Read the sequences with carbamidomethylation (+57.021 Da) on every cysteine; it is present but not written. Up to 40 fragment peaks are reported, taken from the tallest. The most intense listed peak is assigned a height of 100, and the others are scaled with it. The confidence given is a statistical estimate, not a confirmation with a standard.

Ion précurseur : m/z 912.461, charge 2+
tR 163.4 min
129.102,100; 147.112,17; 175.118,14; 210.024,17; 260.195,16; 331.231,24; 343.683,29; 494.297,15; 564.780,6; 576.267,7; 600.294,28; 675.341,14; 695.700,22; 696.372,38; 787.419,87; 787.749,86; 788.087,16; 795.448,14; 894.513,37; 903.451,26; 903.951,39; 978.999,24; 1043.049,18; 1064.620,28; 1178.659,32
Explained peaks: {"147.112": "y1 +K", "260.195": "y2 +L", "331.231": "y3 +A", "494.297": "y4 +Y", "696.372": "y6 +AM", "795.448": "y7 +V", "894.513": "y8 +V", "1064.620": "y10 +GI", "1178.659": "y11 +N", "564.780": "b11^2", "600.294": "b12^2 +A", "129.102": "y1-H2O", "903.451": "parent-H2O^2", "903.951": "parent-NH3^2"}
Matches:
1. GTEDDKNGIVVAMYALK (almost certain)
Mods: none; Molecular formula: C79H130N20O27S; Calculated monoisotopic mass: 1822.9135 Da; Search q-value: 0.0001; From protein: Dipeptidase (PP_0203, Q88RC9); Protein's organism: Pseudomonas putida

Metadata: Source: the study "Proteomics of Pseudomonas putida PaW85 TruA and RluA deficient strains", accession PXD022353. The biological source of the sample is Pseudomonas putida KT2440. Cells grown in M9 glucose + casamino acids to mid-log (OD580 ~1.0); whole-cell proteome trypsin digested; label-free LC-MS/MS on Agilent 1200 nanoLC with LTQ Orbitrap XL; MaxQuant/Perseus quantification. Sample details: strain: PaW85 (KT2440 isogenic); material: whole cells; genotype: rluA deletion; medium: M9 glucose + casamino acids; time: mid-log phase. Digestion protease: trypsin. The experiment used LTQ Orbitrap XL as its mass spectrometer.